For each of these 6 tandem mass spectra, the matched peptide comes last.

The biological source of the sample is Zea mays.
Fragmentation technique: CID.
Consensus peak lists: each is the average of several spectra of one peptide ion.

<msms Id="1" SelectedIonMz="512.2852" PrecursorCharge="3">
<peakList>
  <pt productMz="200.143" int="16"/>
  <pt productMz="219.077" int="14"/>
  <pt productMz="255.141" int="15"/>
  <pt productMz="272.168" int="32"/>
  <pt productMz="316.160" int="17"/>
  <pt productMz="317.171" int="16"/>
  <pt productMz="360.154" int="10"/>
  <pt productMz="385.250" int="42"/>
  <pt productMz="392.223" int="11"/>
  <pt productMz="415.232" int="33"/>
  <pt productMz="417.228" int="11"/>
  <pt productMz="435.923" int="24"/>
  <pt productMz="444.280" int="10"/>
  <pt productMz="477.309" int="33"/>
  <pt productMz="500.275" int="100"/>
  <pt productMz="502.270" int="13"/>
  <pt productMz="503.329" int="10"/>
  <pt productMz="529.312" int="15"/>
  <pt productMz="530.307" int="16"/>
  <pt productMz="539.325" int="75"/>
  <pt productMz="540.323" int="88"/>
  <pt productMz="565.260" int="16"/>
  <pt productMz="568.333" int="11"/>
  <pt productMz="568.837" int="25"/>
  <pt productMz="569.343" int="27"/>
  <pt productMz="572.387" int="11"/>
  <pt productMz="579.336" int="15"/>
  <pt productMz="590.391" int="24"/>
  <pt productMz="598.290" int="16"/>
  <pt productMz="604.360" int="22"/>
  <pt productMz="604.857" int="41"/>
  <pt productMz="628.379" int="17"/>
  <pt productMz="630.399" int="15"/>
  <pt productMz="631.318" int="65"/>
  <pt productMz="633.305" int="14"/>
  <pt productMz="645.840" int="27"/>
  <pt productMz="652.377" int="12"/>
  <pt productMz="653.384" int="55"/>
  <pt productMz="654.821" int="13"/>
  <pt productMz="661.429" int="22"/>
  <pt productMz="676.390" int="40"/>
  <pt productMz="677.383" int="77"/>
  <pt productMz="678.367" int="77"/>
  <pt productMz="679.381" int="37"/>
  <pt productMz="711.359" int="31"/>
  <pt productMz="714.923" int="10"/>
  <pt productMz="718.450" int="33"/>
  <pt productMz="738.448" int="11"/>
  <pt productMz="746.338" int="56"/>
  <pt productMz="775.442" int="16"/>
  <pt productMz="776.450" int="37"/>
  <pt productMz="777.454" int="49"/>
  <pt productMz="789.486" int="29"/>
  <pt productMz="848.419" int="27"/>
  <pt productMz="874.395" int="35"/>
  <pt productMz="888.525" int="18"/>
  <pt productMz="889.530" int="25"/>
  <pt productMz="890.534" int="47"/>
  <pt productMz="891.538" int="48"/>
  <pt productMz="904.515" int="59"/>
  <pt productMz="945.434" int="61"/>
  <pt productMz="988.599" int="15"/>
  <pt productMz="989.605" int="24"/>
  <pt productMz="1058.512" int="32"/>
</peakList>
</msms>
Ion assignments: y2 at 272.168, y3 at 385.250, y4 at 500.275, y5 at 631.318, y5(2+) at 316.160, y6 at 746.338, y8 at 874.395, y9 at 945.434, y10 at 1058.512, y11(2+) at 598.290, b4 at 477.309, b5 at 590.391, b6 at 661.429, b7 at 718.450, b8 at 789.486, b9 at 904.515, y2-17 at 255.141, b5-18 at 572.387, internal-MDL at 360.154
Candidate: LILHLAGADMDLPR
Estimated probability: 0.99

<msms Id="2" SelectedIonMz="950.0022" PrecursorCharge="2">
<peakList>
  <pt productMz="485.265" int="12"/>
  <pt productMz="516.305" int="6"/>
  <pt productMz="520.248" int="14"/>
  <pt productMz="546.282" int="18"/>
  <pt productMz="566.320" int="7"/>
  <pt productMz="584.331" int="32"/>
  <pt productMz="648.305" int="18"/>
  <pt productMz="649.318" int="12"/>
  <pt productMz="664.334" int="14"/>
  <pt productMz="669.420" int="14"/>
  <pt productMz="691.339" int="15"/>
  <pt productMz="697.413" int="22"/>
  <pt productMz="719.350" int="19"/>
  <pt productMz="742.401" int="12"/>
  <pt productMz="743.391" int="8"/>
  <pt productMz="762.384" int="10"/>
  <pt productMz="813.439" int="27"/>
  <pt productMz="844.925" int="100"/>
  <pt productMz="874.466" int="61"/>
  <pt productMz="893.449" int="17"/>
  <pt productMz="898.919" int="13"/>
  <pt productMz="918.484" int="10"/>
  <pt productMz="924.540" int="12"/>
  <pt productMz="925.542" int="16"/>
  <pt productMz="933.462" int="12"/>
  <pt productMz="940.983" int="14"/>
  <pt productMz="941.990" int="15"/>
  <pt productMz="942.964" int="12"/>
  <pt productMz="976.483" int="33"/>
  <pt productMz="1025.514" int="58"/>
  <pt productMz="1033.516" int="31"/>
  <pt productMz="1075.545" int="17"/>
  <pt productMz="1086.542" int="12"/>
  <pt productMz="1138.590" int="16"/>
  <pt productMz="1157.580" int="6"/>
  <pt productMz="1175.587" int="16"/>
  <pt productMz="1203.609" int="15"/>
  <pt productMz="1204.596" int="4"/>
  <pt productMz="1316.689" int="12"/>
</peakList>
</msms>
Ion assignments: y4 at 516.305, y6 at 742.401, y7 at 813.439, y9 at 1025.514, y10 at 1138.590, y15(2+) at 844.925, y16(2+) at 893.449, b5 at 520.248, b6 at 648.305, b8 at 874.466, b10 at 1086.542, b11 at 1157.580, precursor-18(2+) at 940.983, b6 isotope at 649.318
Candidate: LPHGDQLIPDAPELVER
Estimated probability: 0.99

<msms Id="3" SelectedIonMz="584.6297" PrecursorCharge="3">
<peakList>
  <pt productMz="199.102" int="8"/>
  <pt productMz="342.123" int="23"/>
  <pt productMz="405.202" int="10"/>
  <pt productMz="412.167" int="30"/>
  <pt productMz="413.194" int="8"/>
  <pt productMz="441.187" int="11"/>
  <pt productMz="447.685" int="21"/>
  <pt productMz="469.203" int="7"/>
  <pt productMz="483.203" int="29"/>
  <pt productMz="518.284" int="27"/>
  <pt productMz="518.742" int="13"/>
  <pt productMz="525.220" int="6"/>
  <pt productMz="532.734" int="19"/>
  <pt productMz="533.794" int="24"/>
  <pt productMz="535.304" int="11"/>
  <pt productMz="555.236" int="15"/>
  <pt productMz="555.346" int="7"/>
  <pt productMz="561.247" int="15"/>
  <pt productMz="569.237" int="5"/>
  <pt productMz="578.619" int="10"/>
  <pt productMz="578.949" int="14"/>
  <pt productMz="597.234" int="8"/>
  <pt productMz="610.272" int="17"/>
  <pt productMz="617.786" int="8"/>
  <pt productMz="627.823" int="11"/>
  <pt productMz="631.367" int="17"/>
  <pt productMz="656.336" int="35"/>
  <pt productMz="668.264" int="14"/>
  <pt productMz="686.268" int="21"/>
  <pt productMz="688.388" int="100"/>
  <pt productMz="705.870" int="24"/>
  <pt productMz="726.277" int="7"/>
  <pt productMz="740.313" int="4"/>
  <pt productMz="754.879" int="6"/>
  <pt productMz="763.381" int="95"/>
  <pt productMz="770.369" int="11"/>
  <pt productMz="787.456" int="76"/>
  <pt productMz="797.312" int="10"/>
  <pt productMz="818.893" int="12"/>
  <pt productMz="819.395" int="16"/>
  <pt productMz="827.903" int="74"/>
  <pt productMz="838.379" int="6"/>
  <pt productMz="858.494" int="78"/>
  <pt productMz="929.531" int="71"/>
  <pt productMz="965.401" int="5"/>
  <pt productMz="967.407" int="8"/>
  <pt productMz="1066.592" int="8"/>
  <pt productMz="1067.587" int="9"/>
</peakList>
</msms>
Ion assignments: y3 at 405.202, y4 at 518.284, y5 at 631.367, y6 at 688.388, y7 at 787.456, y8 at 858.494, y9 at 929.531, y10 at 1066.592, y10(2+) at 533.794, y12(2+) at 627.823, y13(2+) at 656.336, y14(2+) at 705.870, y15(2+) at 763.381, y16(2+) at 827.903, b3 at 342.123, b4 at 441.187, b6 at 555.236, b7 at 686.268, b8(2+) at 412.167, b9(2+) at 447.685, b10 at 965.401, b10(2+) at 483.203, b11(2+) at 532.734, b12(2+) at 561.247, b13(2+) at 617.786, y15-17(2+) at 754.879, y16-18(2+) at 818.893, y16-17(2+) at 819.395, b7-18 at 668.264, a2 at 199.102, a4 at 413.194, precursor-18(3+) at 578.619, precursor-17(3+) at 578.949, y10 isotope at 1067.587
Candidate: PEDVGGMHAAVGILTER
Estimated probability: 0.99

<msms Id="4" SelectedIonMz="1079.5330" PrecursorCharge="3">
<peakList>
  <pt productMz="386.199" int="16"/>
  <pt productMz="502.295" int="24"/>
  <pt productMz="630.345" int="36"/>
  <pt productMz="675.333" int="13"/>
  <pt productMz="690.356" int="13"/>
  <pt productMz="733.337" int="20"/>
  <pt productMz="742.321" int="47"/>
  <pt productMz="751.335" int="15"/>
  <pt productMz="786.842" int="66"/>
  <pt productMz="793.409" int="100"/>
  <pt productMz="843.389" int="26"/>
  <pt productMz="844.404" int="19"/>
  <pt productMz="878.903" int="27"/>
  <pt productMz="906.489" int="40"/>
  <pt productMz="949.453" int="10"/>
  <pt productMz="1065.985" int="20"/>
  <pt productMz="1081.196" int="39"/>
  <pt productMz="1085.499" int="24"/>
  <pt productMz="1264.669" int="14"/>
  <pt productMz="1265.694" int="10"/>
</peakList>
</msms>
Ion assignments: y4 at 502.295, y5 at 630.345, y6 at 793.409, y7 at 906.489, y11 at 1264.669, y12(2+) at 690.356, b10 at 1085.499
Candidate: LPEVDVESSEWTEALATDGTSLIYQNLQK
Estimated probability: 0.90

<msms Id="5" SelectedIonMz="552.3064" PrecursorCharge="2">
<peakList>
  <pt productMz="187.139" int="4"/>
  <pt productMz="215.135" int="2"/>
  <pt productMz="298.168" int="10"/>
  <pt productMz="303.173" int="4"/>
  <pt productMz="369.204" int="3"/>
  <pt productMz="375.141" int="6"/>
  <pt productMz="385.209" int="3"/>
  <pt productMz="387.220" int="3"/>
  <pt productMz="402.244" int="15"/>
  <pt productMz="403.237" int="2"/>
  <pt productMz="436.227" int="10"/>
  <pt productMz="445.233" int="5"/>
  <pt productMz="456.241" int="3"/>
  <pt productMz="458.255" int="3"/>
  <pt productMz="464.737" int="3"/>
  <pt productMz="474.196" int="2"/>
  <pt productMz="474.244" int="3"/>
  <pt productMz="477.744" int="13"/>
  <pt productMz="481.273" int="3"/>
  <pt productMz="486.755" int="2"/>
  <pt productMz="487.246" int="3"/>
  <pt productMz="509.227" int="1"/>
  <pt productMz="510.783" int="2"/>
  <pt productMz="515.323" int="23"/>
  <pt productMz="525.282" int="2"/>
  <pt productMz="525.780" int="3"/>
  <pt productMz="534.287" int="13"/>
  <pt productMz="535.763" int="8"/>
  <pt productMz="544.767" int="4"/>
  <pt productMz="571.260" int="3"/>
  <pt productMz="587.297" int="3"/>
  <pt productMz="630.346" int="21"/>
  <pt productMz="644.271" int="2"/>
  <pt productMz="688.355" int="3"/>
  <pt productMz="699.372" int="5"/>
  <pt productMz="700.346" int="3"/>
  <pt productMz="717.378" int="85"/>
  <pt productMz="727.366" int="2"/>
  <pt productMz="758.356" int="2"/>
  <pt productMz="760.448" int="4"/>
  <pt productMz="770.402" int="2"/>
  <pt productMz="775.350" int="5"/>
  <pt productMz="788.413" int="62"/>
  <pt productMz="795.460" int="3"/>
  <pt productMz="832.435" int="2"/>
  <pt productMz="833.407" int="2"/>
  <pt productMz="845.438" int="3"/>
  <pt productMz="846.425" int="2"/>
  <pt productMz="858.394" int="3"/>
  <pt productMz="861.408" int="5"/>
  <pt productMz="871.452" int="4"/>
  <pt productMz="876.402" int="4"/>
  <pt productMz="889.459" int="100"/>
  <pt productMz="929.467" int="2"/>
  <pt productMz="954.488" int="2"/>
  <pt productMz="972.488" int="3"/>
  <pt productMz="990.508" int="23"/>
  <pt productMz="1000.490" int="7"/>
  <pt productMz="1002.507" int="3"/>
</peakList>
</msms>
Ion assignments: y2 at 303.173, y3 at 402.244, y4 at 515.323, y5 at 630.346, y6 at 717.378, y7 at 788.413, y8 at 889.459, y8(2+) at 445.233, y9 at 990.508, b2 at 215.135, b4 at 387.220, b5 at 474.244, y3-17 at 385.209, y6-18 at 699.372, y6-17 at 700.346, y7-18 at 770.402, y8-18 at 871.452, y8-18(2+) at 436.227, y9-18 at 972.488, y9-18(2+) at 486.755, y9-17(2+) at 487.246, b3-18 at 298.168, b4-18 at 369.204, b5-18 at 456.241, b6-18 at 571.260, a2 at 187.139, internal-TASD at 375.141
Candidate: LTTASDIVQR
Estimated probability: 0.99

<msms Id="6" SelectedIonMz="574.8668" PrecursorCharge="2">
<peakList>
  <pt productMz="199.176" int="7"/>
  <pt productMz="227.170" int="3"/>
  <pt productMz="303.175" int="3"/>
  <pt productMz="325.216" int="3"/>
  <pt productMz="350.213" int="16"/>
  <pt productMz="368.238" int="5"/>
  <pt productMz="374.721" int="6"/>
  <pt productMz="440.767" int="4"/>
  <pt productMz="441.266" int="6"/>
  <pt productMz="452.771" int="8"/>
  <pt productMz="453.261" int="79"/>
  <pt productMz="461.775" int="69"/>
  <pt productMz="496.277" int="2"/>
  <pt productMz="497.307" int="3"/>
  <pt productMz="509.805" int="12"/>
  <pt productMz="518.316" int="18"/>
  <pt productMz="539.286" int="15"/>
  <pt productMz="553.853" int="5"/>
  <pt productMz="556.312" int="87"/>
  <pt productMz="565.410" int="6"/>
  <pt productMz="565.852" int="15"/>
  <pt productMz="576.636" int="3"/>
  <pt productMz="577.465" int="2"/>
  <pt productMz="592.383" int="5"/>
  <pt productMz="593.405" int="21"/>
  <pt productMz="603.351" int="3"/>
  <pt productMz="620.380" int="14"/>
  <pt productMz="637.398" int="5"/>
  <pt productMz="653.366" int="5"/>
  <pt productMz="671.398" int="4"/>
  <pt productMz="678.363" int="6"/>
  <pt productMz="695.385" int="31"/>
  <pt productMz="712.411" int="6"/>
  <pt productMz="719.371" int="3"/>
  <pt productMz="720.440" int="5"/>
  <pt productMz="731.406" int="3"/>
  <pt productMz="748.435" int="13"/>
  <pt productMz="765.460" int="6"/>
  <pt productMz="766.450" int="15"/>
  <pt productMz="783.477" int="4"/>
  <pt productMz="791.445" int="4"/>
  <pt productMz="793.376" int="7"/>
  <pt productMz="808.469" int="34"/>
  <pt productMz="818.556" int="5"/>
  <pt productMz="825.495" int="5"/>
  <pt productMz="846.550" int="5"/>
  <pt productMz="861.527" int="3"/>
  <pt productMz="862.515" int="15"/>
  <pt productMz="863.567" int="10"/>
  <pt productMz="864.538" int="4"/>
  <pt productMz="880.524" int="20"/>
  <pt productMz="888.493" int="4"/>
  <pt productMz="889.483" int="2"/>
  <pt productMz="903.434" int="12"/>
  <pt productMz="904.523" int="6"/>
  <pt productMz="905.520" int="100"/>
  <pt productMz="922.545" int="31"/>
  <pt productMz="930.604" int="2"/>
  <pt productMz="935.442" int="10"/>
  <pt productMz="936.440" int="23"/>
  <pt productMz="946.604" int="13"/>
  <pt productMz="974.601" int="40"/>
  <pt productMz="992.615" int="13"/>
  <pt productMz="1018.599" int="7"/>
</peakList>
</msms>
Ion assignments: y2 at 303.175, y5 at 556.312, y6 at 712.411, y7 at 825.495, y8 at 922.545, y8(2+) at 461.775, y9(2+) at 518.316, b2 at 227.170, b5 at 593.405, b8 at 846.550, b9 at 974.601, y5-17 at 539.286, y6-17 at 695.385, y7-17 at 808.469, y8-17 at 905.520, y8-17(2+) at 453.261, y9-17 at 1018.599, y9-17(2+) at 509.805, a2 at 199.176, a5 at 565.410, a8 at 818.556, a9 at 946.604, precursor-18(2+) at 565.852, internal-PLRPGV at 620.380
Candidate: LLPLRPGVQR
Estimated probability: 0.99